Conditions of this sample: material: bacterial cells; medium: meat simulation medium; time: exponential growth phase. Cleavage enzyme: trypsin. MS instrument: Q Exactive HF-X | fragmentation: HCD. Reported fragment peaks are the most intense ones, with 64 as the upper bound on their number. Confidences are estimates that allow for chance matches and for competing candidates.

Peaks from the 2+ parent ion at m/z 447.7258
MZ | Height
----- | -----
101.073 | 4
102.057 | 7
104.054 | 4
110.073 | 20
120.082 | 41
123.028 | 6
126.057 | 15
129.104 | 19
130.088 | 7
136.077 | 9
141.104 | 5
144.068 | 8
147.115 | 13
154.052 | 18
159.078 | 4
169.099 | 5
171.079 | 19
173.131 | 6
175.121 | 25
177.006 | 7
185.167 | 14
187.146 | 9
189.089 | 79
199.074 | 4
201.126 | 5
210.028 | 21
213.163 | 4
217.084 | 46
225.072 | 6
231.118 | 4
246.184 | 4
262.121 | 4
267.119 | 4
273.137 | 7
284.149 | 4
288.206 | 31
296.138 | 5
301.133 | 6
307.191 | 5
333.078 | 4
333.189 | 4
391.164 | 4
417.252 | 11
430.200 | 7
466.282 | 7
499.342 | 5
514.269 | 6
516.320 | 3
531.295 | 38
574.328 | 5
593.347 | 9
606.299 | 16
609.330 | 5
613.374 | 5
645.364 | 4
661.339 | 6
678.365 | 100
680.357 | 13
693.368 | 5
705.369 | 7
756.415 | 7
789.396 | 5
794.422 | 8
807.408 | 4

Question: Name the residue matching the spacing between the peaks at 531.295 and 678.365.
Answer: Subtraction gives 147.070, which matches the residue mass of phenylalanine (F) (147.068).

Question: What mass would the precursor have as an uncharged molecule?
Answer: Take the m/z, subtract 1.00728, multiply what remains by 2, and you get 893.437 Da.

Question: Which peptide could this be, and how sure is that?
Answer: SEFNEIR (confidence 0.99)

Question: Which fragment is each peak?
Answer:
102.057	immonium E
120.082	immonium F
175.121	y1
189.089	a2
199.074	b2-H2O
217.084	b2
262.121	int(FN)
288.206	y2
391.164	int(EFN)
417.252	y3
514.269	y4-NH3
531.295	y4
661.339	y5-NH3
678.365	y5
789.396	y6-H2O
807.408	y6

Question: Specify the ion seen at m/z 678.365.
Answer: m/z 678.365 = y5; the last 5 residues (FNEIR), charge 1+.

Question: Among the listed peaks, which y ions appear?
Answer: y1, y2, y3, y4, y5 and y6.

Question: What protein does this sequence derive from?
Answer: Chromosome partition protein Smc (smc, A0AB35FXT8, Leuconostoc gelidum), residues 93 to 99 (other genes whose proteins hold it: 1).